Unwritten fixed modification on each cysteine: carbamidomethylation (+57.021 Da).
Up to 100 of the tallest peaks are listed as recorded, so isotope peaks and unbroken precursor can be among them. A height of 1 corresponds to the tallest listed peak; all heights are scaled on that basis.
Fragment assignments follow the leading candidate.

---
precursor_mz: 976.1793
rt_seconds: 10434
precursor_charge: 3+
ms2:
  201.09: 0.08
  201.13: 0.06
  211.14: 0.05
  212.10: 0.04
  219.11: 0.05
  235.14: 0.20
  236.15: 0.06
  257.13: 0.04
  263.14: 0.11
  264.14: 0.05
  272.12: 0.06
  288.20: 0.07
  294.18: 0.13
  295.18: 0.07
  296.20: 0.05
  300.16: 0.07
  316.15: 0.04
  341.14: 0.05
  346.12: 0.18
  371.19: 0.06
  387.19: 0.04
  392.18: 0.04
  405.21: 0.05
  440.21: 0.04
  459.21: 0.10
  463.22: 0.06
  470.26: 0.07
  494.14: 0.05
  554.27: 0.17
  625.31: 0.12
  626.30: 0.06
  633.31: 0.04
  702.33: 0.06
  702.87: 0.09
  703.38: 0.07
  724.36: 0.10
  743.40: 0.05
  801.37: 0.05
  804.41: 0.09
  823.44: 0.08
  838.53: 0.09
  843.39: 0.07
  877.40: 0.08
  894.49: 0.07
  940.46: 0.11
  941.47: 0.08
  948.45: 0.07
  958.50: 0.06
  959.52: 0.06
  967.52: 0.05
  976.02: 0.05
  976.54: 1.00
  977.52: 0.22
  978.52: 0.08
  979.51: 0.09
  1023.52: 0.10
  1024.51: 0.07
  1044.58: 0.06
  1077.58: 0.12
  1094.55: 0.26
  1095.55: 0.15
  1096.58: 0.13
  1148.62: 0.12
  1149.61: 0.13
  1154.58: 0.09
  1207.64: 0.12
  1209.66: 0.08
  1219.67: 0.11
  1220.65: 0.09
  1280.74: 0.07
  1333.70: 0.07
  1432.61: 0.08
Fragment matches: 294.18 is y2 +FK | 554.27 is y4 +ME | 625.31 is y5 +A | 724.36 is y6 +V | 823.44 is y7 +V | 894.49 is y8 +A | 1023.52 is y9 +E | 1094.55 is y10 +A | 1207.64 is y11 +I | 1149.61 is y22++ | 346.12 is b3 +TDE | 459.21 is b4 +I | 1077.58 is b10 | 1148.62 is b11 +A | 1219.67 is b12 +A | 1333.70 is b13 +N | 702.87 is b14++ +A | 405.21 is y3-H2O | 201.09 is internal AE | 257.13 is internal AAN | 272.12 is internal AEA | 300.16 is internal EAV | 316.15 is internal SDL | 371.19 is internal AEAV | 387.19 is internal ASDL | 1095.55 is y10 iso1
Best match: TDEILGVHIVAANASDLIAEAVVAMEFK (high, 99%)
Modifications: none
Molecular formula: C130H212N32O42S
Monoisotopic mass: 2925.5158 Da
Error: +0.1 ppm
Bond coverage: 17 of 27
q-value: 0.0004
Taxon: Cupriavidus metallidurans
Measured neutral mass: 2925.516 Da
Stretches of unproven order: T1-E3, L5-G6, V7-V10, S15-L17, M25-E26, F27-K28

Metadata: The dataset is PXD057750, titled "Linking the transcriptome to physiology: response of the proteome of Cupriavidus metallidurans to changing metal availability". The analysed material came from Cupriavidus metallidurans CH34. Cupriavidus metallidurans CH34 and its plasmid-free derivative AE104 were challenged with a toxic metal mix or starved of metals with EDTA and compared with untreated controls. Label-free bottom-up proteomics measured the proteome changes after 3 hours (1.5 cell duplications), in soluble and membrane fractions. Conditions of this sample: medium: Tris-buffered mineral salt medium with sodium gluconate. The protein sample was treated with trypsin for digestion. Which instrument and fragmentation? Orbitrap Exploris 480 and HCD.